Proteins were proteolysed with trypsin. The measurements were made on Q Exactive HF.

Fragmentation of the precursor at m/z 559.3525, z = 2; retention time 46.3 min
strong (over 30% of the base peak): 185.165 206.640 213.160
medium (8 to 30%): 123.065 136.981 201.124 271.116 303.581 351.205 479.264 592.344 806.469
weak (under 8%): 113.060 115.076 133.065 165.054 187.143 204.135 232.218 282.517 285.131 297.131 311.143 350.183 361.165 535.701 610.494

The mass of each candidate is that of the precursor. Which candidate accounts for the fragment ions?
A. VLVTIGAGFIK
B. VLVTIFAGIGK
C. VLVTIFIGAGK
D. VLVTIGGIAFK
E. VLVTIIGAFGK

Answer: E

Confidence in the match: 99%
Assigned peaks:
a2+: 185.165
int VT: 201.124
y2+: 204.135
b2+: 213.160
y3+: 351.205
y5+: 479.264
y6+: 592.344
y8+: 806.469